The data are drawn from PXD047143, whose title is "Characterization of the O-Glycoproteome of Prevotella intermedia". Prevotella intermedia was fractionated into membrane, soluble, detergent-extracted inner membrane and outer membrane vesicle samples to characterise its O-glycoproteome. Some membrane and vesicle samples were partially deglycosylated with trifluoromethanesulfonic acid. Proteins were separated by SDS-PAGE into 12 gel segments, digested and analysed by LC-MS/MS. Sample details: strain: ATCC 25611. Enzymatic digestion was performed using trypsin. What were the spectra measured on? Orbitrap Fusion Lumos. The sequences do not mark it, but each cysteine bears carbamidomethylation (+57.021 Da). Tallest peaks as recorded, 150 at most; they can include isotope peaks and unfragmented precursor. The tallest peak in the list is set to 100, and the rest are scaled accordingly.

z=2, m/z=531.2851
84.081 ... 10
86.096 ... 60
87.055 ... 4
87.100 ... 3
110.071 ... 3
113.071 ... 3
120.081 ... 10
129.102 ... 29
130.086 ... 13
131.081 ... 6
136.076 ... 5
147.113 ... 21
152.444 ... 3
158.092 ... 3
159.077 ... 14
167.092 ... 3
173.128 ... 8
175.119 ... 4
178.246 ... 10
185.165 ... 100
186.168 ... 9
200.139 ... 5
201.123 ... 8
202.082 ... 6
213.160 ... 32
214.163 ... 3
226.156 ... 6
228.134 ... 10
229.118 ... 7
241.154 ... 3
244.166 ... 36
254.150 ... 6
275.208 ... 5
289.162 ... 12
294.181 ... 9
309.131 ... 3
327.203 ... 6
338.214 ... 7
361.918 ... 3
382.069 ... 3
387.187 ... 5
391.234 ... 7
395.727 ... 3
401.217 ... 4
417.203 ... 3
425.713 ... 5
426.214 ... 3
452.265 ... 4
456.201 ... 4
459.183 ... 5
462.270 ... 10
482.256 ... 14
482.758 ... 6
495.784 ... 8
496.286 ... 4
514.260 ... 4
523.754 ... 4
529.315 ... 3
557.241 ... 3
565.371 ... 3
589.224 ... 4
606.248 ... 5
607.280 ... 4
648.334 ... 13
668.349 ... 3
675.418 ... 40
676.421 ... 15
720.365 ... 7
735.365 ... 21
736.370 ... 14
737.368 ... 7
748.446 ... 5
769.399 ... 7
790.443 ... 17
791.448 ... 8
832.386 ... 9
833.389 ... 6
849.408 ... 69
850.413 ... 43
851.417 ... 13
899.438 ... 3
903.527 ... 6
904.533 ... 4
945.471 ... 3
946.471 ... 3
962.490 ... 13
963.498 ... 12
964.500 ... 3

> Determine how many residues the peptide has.
It contains 10 residues.

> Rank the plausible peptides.
VLNSGEAFPK, very strong

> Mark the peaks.
y1 at 147.113, y2 at 244.166, y3 at 391.234, y4 at 462.270, y6 at 648.334, y7 at 735.365, y8 at 849.408, y9 at 962.490, b2 at 213.160, b3 at 327.203, y1-H2O at 129.102, y1-NH3 at 130.086, y2-H2O at 226.156, y8-NH3 at 832.386, y9-NH3 at 945.471, a2 at 185.165, LN-CO internal at 200.139, NS internal at 202.082, LN internal at 228.134, imm K-NH3 at 84.081, imm L/I at 86.096, imm N at 87.055, imm F at 120.081, imm L/I isotope at 87.100, a2 isotope at 186.168, b2 isotope at 214.163, y7 isotope at 736.370, y7 2nd isotope at 737.368, y8-NH3 isotope at 833.389, y8 isotope at 850.413, y8 2nd isotope at 851.417, y9-NH3 isotope at 946.471, y9 isotope at 963.498, y9 2nd isotope at 964.500

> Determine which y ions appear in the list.
y1, y2, y3, y4, y6, y7, y8 and y9.

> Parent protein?
Peptidase S41 (CUC04_01485, A0A2G9IEL8), residues 529 to 538; the same sequence is also encoded elsewhere (other genes: 12).

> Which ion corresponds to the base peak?
The peak at m/z 185.165 is assigned to a2, which represents the first 2 residues (VL), charge 1+, minus CO.

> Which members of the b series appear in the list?
b2 and b3.